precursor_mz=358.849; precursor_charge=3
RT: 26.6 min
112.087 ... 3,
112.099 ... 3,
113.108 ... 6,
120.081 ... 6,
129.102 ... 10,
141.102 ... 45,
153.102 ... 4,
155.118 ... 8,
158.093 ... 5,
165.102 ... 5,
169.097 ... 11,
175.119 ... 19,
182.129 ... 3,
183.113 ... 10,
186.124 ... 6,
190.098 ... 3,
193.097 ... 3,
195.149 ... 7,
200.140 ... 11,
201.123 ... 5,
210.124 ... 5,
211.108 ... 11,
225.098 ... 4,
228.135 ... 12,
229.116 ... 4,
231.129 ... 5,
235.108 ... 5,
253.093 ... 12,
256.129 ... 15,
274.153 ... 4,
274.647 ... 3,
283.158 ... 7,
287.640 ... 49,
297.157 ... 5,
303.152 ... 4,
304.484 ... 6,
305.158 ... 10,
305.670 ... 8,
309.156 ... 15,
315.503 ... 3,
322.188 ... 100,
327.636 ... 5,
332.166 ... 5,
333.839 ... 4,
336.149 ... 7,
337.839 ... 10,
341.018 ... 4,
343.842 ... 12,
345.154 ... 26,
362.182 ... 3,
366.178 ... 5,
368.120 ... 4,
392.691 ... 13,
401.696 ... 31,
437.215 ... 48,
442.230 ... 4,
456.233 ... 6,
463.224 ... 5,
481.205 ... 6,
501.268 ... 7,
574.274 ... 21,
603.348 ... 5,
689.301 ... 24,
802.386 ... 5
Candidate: SK(cam)LDHDFR
Assignment confidence: toss-up
Other candidates: (cam)-SKLDHDFR (long shot)
Too few site-determining ions to place the modification firmly.
Observed mass: 1073.525 Da
Peak labels for the first candidate: 112.087 imm. R-NH3, 120.081 imm. F, 158.093 y1-NH3, 175.119 y1, 225.098 DH-CO internal, 253.093 DH internal, 256.129 b2-NH3, 287.640 y4²⁺, 305.158 y2-NH3, 322.188 y2, 336.149 y5-H2O²⁺, 345.154 y5²⁺, 366.178 LDH internal, 368.120 DHD internal, 392.691 y6-H2O²⁺, 401.696 y6²⁺, 437.215 y3, 481.205 LDHD internal, 501.268 b4, 574.274 y4, 689.301 y5, 802.386 y6

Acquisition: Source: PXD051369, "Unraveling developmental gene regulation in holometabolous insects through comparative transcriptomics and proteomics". The origin of the sample is Bombyx mori. Conditions of this sample: material: whole animal; time: egg, freshly laid (white); stage: egg. Cleaved with trypsin. Note that the data were acquired on Orbitrap Exploris 480 with HCD fragmentation.